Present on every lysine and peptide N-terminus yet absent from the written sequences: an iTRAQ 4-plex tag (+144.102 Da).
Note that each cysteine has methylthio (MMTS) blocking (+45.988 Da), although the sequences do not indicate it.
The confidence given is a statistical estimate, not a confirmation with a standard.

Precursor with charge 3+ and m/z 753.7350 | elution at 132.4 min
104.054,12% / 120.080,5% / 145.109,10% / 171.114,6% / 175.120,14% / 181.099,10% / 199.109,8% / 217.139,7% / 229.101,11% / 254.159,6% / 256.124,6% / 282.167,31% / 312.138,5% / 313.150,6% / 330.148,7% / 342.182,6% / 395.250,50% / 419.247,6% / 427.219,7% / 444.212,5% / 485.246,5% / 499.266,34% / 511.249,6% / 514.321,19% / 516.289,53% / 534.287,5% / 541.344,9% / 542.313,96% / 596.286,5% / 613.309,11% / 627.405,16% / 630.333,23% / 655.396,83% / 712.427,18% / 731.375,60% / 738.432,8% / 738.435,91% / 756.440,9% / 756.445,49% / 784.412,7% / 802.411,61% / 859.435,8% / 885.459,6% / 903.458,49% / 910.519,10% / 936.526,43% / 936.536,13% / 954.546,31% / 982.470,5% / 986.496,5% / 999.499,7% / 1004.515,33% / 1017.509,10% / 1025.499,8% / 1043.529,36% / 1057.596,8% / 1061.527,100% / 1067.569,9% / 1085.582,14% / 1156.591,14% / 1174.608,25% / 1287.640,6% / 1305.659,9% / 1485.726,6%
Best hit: HLFITPTMLGTTATNPMLR
Assignment confidence: near certain, 99%
Mods: only the fixed ones
Chemical formula: C98[13C]3H167N26[15N]O27S2
Calculated mass: 2258.2037 Da
Intensity explained: 83%
Bond coverage: 17 of 18
Measured neutral mass: 2258.183 Da
Fragment annotation: 104.054 is imm(M), 120.080 is imm(F), 145.109 is intact tag, 175.120 is y1, 282.167 is b1, 313.150 is internal TNP, 342.182 is internal PML, 395.250 is b2, 419.247 is y3, 499.266 is y4-17, 514.321 is a3, 516.289 is y4, 534.287 is b8-18^2+, 542.313 is b3, 613.309 is y5-17, 627.405 is a4, 630.333 is y5, 655.396 is b4, 731.375 is y6, 738.435 is b5-18, 756.445 is b5, 784.412 is y7-18, 802.411 is y7, 859.435 is y16^2+, 885.459 is y8-18, 903.458 is y8, 936.536 is b7-18, 954.546 is b7, 986.496 is b17^2+, 1004.515 is y9, 1043.529 is y10-18, 1061.527 is y10, 1067.569 is b8-18, 1085.582 is b8, 1156.591 is y11-18, 1174.608 is y11, 1287.640 is y12-18, 1305.659 is y12, 1485.726 is y14-18

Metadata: Derived from Acidithiobacillus ferrooxidans ATCC 53993. The sample: strain: ATCC 53993; material: cells; itraq mix: control (114), adapted to 100 mM CdSO4 (115), 60 min shock in 75 mM CdSO4 (116). Peptides were produced with trypsin as the protease. Instrument | TripleTOF 5600.